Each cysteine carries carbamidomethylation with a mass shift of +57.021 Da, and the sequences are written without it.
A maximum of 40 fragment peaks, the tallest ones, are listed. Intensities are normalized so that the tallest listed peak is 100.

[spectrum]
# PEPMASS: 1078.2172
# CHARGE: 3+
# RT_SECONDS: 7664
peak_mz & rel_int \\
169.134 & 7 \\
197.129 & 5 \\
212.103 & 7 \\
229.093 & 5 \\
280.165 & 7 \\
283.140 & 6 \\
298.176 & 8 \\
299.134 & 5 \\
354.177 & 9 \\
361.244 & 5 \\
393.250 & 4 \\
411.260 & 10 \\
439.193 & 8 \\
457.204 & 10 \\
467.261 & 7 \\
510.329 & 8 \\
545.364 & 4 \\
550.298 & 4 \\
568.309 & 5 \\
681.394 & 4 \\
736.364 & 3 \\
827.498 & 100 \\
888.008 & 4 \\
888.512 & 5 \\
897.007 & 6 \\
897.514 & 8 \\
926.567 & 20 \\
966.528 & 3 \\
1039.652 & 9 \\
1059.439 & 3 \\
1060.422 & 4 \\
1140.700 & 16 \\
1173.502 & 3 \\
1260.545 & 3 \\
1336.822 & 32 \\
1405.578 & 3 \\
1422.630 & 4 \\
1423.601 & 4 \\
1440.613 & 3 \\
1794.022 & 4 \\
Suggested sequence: NNSNSTDSSGILSYPNSGTPVTLVPGQAITLK
Confidence: fairly confident, 90%
Other possibilities: -
Modified residues: none
Calculated mass: 3231.6259 Da
Mass error: +1.2 ppm
Bonds covered: 9 of 31
Stretches of unproven order: S3-Y14, P15-T19, P20-V21, P25-Q27, A28-I29, T30-K32
Annotation: PV-CO internal at 169.134; PV internal at 197.129; PN internal at 212.103; b2 at 229.093; TPV-H2O internal at 280.165; PGQ internal at 283.140; TPV internal at 298.176; PNS internal at 299.134; PGQA internal at 354.177; y3 at 361.244; PVTL internal at 411.260; PNSGT internal at 457.204; PGQAI internal at 467.261; PVTLV internal at 510.329; y5 at 545.364; PGQAIT internal at 568.309; y8 at 827.498; y18-H2O²⁺ at 888.008; y18-H2O²⁺ 13C at 888.512; y18²⁺ at 897.007; y18²⁺ 13C at 897.514; y9 at 926.567; y10 at 1039.652; b11-H2O at 1059.439; b11-NH3 at 1060.422; y11 at 1140.700; b12-NH3 at 1173.502; b13-NH3 at 1260.545; y13 at 1336.822; b14-NH3 at 1423.601; b14 at 1440.613

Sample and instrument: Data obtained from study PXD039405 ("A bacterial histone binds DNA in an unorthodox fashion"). The study tests whether the histone-fold protein Bd0055 is an abundant chromatin component in the predatory bacterium Bdellovibrio bacteriovorus. Label-free proteomics was done on whole cell extracts of attack-phase cells and on sucrose-gradient fractions (soluble top fraction versus nucleoid fraction) to measure protein abundance and nucleoid enrichment. This deposit holds whole cell extract runs and top-fraction runs, each in duplicate. Experimental condition: organism: Bdellovibrio bacteriovorus; material: cells; extract: whole cell extract; method: Q Exactive, HCD, 120 min gradient. Digested with trypsin. Which fragmentation method? HCD.